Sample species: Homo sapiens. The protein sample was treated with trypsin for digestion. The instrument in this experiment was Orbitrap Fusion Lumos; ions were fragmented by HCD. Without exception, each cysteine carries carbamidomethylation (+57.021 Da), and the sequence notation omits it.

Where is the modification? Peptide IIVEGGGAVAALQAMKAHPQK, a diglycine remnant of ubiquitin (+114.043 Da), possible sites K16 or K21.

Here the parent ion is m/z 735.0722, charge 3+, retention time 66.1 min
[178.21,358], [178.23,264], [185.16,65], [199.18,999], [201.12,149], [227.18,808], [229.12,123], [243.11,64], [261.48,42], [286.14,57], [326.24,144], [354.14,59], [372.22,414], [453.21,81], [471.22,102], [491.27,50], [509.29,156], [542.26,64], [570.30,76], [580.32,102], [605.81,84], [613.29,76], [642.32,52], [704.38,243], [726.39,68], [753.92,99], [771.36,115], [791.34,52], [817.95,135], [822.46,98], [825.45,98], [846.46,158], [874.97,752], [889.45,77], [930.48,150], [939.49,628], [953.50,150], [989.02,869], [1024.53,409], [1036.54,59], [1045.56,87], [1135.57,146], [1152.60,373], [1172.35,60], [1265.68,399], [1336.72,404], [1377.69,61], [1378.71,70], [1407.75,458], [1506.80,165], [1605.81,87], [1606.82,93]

Take y3 at 372.22, y4 at 509.29 and y5 at 580.32: this evidence fits K16 and not K21. The answer is K16, corresponding to IIVEGGGAVAALQAMK[GG]AHPQK.

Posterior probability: 99%
Explained peaks:
m/z 199.18: a2
m/z 201.12: int VE-CO
m/z 227.18: b2
m/z 229.12: int VE
m/z 243.11: int GGGA
m/z 286.14: int VEG
m/z 326.24: b3
m/z 372.22: y3
m/z 491.27: y4-H2O
m/z 509.29: y4
m/z 580.32: y5
m/z 704.38: y12++
m/z 753.92: y13++
m/z 817.95: y15++
m/z 822.46: y6
m/z 846.46: y16++
m/z 874.97: y17++
m/z 930.48: y18-H2O++
m/z 939.49: y18++
m/z 953.50: y7
m/z 989.02: y19++
m/z 1024.53: y8
m/z 1045.56: y20++
m/z 1135.57: y9-NH3
m/z 1152.60: y9
m/z 1265.68: y10
m/z 1336.72: y11
m/z 1407.75: y12